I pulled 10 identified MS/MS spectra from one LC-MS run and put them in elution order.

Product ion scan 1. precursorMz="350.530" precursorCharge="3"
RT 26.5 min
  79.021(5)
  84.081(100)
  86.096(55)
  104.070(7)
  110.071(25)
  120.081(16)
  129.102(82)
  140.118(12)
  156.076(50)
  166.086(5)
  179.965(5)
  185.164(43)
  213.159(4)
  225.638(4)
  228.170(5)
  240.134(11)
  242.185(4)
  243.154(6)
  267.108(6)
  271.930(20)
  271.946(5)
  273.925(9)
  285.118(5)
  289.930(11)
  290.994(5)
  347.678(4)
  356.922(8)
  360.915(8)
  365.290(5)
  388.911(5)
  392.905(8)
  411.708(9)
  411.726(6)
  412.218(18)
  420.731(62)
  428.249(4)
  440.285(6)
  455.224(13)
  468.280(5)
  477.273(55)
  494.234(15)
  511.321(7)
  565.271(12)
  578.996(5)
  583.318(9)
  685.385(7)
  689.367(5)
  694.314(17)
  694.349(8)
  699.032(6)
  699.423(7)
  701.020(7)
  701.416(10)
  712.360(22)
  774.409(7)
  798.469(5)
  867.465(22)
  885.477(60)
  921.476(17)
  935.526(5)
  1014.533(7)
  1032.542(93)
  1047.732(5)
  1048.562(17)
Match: KVKEAGRDF
Confidence in the match: 90%
Formula: C46H76N14O14
Calculated mass: 1048.5665 Da
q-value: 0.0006
Identified fragments:
84.081,imm K-NH3
120.081,imm F
166.086,y1
228.170,b2
243.154,b4^2
411.708,y7^2
468.280,b4-NH3
494.234,y4
565.271,y5
694.314,y6
867.465,b8-NH3
921.476,y8

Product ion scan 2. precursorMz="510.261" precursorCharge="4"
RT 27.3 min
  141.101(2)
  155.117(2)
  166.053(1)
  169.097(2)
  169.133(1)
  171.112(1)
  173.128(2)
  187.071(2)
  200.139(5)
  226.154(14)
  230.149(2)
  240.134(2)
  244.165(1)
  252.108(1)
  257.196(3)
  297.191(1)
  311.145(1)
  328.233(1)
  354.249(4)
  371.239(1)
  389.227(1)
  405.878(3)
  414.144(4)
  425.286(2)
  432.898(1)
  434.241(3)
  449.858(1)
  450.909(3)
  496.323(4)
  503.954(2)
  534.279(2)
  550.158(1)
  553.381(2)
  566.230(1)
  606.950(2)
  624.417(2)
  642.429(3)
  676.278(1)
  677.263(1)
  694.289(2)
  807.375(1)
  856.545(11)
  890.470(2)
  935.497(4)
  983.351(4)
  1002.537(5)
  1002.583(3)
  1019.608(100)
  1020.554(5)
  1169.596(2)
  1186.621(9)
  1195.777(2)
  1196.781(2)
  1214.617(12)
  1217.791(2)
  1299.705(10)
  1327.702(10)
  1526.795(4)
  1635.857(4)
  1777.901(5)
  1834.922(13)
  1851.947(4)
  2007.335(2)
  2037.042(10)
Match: GKQRMSKHNFLQAHNGQG
Confidence in the match: 90%
Formula: C85H136N32O25S
Calculated mass: 2037.0075 Da
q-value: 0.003
Identified fragments:
169.097,b2-NH3
187.071,y2-NH3
534.279,b9^2
566.230,y6-NH3
694.289,y7-NH3
807.375,y8-NH3
935.497,b8-H2O
1186.621,a10
1214.617,b10
1299.705,a11
1327.702,b11
1526.795,b13
1777.901,b15
1834.922,b16

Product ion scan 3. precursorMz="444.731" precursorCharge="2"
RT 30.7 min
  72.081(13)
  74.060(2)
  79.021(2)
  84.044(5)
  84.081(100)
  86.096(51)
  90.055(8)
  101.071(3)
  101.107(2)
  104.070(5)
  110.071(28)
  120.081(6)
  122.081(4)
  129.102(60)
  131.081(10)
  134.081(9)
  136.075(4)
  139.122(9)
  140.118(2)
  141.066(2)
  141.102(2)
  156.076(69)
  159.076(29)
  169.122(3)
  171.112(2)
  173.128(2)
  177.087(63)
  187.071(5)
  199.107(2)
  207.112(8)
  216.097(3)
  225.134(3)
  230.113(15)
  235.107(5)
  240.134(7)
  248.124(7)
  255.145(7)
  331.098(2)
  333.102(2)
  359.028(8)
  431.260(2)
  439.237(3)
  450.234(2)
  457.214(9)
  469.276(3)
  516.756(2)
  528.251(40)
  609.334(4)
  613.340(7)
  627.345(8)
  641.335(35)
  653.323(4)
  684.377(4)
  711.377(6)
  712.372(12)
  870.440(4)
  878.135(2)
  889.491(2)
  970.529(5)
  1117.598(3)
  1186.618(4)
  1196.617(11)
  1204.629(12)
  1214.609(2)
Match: RANDAIASA
Confidence in the match: 99%
Formula: C35H61N13O14
Calculated mass: 887.4461 Da
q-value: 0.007
Identified fragments:
86.096,imm L/I
90.055,y1
159.076,y2-H2O
177.087,y2
230.113,y3-H2O
248.124,y3
457.214,b4
528.251,b5
613.340,a6
641.335,b6
684.377,a7
712.372,b7

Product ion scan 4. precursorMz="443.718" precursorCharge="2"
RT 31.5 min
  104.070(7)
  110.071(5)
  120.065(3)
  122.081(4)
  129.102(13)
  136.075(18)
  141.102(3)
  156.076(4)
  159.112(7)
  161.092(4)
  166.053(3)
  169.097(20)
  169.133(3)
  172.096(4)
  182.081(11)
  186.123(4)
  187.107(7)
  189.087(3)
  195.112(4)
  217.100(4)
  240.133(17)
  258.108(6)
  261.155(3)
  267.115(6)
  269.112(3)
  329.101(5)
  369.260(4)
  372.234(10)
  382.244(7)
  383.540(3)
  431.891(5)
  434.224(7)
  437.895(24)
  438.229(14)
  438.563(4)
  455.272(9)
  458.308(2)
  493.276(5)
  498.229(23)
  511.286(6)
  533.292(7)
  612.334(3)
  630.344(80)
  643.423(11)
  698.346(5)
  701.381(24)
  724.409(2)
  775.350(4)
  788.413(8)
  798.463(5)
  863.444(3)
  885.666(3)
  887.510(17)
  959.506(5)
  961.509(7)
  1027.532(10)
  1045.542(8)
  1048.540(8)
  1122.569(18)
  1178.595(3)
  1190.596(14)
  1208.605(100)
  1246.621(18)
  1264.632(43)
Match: TSSLPSASH
Confidence in the match: 85%
Competing matches: other - 15%
Formula: C36H59N11O15
Calculated mass: 885.4192 Da
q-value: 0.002
Identified fragments:
110.071,imm H
156.076,y1
161.092,a2
189.087,b2
258.108,b3-H2O
498.229,y5
698.346,y7

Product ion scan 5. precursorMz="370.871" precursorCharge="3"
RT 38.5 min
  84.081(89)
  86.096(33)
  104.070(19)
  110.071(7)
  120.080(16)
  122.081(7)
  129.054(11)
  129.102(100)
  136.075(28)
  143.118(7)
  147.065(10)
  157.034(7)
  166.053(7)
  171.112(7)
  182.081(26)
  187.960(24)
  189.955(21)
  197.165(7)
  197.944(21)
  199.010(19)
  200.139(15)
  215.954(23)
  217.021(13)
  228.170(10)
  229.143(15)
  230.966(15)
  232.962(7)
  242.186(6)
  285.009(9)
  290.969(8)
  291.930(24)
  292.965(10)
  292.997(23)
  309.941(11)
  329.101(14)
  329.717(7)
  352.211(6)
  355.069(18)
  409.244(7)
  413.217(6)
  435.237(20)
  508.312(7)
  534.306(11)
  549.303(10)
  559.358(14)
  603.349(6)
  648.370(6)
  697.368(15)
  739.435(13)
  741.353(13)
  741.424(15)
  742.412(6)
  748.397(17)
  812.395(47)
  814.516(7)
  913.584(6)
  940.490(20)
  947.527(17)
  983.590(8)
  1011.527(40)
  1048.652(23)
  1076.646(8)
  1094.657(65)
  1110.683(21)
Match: VAKDYVRLM[+15.9949]
Confidence in the match: 99%
Formula: C49H83N13O14S
Calculated mass: 1109.5903 Da
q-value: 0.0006
Identified fragments:
84.081,imm K-NH3
86.096,imm L/I
136.075,imm Y
143.118,a2
166.053,y1
171.112,b2
435.237,y3
534.306,y4
697.368,y5
748.397,y6-CH4SO
812.395,y6
940.490,y7
947.527,y8-CH4SO
1011.527,y8
Probably co-isolated: KIKSFVKVY (3+, m/z 371.23): y1 182.081, b2 242.186, y3 409.244, y4 508.312, y6 742.412, y8 983.590

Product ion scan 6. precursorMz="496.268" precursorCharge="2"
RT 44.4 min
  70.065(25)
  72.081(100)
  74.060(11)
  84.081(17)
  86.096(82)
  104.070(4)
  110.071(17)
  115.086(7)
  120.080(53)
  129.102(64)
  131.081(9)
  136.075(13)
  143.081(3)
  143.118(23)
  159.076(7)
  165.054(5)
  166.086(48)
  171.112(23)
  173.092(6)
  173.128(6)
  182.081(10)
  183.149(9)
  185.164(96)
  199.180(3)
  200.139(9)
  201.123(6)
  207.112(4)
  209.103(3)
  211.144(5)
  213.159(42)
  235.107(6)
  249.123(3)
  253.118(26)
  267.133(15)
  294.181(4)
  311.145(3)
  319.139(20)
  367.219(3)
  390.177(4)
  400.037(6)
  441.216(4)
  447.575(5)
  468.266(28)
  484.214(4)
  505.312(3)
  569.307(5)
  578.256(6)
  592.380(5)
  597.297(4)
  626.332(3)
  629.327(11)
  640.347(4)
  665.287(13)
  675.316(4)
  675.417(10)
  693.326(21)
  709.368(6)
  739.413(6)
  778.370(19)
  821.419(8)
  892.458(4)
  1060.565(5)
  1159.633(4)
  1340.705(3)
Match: VAKPPVM[+15.9949]SF
Confidence in the match: 99%
Formula: C46H74N10O12S
Calculated mass: 990.5208 Da
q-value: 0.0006
Identified fragments:
70.065,imm P
72.081,imm V
84.081,imm K-NH3
120.080,imm F
143.118,a2
166.086,y1
171.112,b2
235.107,y2-H2O
253.118,y2
294.181,int(PPV)
441.216,int(PPVM[+15.9949])
592.380,b6
629.327,y6-CH4SO
675.316,y6-H2O
675.417,b7-CH4SO
693.326,y6
739.413,b7
821.419,y7
892.458,y8

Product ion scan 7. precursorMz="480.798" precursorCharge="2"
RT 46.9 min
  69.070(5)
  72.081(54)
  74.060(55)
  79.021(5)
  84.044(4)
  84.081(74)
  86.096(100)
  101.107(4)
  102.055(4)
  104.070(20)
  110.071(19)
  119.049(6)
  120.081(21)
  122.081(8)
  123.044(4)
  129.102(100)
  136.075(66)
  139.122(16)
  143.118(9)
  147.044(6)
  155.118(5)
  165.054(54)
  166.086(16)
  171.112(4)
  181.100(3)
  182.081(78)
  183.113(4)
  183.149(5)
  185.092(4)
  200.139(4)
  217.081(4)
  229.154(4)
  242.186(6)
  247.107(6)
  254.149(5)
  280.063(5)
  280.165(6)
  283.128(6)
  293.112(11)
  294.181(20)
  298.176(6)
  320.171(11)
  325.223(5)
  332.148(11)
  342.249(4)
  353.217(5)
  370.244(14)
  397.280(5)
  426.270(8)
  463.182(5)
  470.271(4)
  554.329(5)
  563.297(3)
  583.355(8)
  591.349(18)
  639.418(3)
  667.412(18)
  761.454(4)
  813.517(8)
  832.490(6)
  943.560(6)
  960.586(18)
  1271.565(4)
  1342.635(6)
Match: KAAVPSIKF
Confidence in the match: 99%
Formula: C46H77N11O11
Calculated mass: 959.5804 Da
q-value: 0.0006
Identified fragments:
72.081,imm V
84.081,imm K-NH3
86.096,imm L/I
101.107,a1
120.081,imm F
166.086,y1
183.113,b2-NH3
200.139,b2
254.149,b3-NH3
280.165,int(PSI-H2O)
294.181,y2
298.176,int(PSI)
342.249,a4
353.217,b4-NH3
370.244,b4
426.270,int(PSIK)
554.329,b6
591.349,y5
639.418,a7
667.412,b7
761.454,y7
832.490,y8
960.586,parent

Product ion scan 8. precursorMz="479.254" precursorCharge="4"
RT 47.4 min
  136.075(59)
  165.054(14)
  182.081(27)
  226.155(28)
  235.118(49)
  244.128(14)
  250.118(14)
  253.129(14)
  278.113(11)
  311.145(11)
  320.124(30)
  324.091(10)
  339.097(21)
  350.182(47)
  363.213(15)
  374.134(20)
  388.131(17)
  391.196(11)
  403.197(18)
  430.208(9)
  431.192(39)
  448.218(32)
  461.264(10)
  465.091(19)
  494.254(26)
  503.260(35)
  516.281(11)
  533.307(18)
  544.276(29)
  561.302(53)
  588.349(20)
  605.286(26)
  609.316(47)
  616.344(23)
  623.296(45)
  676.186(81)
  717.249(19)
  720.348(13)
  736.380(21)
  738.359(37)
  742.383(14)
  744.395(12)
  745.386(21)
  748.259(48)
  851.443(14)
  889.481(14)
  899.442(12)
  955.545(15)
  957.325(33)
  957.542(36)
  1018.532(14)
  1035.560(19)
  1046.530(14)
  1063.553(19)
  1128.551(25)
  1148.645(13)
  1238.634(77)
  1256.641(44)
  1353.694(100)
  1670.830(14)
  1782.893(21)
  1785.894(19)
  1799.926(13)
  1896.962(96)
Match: KDGFIPKNYIEMKPHP
Confidence in the match: 99%
Formula: C89H136N22O23S
Calculated mass: 1912.9869 Da
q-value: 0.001
Identified fragments:
136.075,imm Y
226.155,int(PK)
235.118,y2-H2O
244.128,b2
250.118,int(NY-CO)
253.129,y2
278.113,int(NY)
320.124,int(DGF)
350.182,y3
363.213,int(KPH)
391.196,int(NYI)
430.208,b4-H2O
431.192,b4-NH3
448.218,b4
494.254,int(MKPH)
503.260,int(PKNY)
533.307,a5
544.276,b5-NH3
561.302,b5
609.316,y5
616.344,int(PKNYI)
720.348,y6-H2O
738.359,y6
745.386,int(PKNYIE)
851.443,y7
1035.560,a9
1046.530,b9-NH3
1063.553,b9
1128.551,y9
1238.634,y10-H2O
1256.641,y10
1353.694,y11
1785.894,y15

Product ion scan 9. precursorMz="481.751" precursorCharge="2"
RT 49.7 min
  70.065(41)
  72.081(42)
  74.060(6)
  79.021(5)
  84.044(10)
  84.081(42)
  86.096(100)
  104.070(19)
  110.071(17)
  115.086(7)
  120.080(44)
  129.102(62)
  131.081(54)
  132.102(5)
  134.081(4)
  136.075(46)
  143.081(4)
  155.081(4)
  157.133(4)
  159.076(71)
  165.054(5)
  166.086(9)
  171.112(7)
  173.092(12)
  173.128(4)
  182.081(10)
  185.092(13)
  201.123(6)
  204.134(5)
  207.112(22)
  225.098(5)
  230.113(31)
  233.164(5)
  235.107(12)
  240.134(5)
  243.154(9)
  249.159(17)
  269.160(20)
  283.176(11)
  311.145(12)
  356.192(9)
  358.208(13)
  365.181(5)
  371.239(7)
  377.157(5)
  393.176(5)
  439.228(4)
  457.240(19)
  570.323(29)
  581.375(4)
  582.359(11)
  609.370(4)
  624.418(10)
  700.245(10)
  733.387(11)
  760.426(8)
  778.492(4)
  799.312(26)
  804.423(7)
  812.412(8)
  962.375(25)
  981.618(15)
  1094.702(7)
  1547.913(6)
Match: SAAYITSHL
Confidence in the match: 99%
Formula: C43H67N11O14
Calculated mass: 961.4869 Da
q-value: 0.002
Identified fragments:
74.060,imm T
86.096,imm L/I
110.071,imm H
115.086,int(AA-CO)
131.081,a2
132.102,y1
136.075,imm Y
143.081,int(AA)
159.076,b2
207.112,int(AY-CO)
225.098,int(SH)
230.113,b3
235.107,int(AY)
269.160,y2
356.192,y3
365.181,a4
393.176,b4
439.228,y4-H2O
457.240,y4
570.323,y5
733.387,y6
804.423,y7

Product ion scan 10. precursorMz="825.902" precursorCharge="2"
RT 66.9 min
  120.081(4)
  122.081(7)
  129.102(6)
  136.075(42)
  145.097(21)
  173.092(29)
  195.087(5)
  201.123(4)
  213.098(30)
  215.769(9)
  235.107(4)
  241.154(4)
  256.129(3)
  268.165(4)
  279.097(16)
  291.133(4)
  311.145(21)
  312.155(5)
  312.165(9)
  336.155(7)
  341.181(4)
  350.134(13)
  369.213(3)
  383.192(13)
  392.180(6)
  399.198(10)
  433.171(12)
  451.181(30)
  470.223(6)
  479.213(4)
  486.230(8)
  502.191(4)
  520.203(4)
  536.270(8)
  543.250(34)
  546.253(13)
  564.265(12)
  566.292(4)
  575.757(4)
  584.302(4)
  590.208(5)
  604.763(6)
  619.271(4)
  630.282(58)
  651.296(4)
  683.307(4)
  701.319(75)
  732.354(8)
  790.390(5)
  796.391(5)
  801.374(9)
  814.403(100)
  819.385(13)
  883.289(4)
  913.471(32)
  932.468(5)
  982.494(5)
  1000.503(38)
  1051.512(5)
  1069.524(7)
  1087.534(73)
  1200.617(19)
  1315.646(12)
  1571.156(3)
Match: TAYDLSSVIASGSSVGH
Confidence in the match: 99%
Formula: C70H111N19O27
Calculated mass: 1649.7897 Da
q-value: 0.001
Identified fragments:
136.075,imm Y
145.097,a2
173.092,b2
195.087,y2-H2O
201.123,int(LS)
213.098,y2
235.107,int(AY)
279.097,int(YD)
312.165,y3
336.155,b3
350.134,int(AYD)
392.180,int(YDL)
399.198,y4
433.171,b4-H2O
451.181,b4
479.213,int(YDLS)
486.230,y5
536.270,a5
543.250,y6
546.253,b5-H2O
564.265,b5
630.282,y7
651.296,b6
683.307,y8-H2O
701.319,y8
796.391,y9-H2O
814.403,y9
819.385,b8-H2O
913.471,y10
932.468,b9-H2O
982.494,y11-H2O
1000.503,y11
1069.524,y12-H2O
1087.534,y12
1200.617,y13
1315.646,y14

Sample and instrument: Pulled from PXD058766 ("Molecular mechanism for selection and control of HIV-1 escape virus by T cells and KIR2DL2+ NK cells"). Species listed for the study: Homo sapiens and Human immunodeficiency virus 1. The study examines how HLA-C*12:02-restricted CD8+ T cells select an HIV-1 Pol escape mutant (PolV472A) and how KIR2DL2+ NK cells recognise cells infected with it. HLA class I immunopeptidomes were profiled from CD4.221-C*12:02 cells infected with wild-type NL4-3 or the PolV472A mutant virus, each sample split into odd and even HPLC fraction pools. Experimental condition: strain: CD4.221-C*12:02; material: B lymphoblastoid cells; treatment: HIV-1 NL4-3 infection; genotype: virus wild type; time: 3 days post infection; extract: HLA class I peptides (W6/32 immunoprecipitation); fraction: odd fraction pool. Enzyme: none (no digestion step). For these measurements the instrument was Q Exactive HF.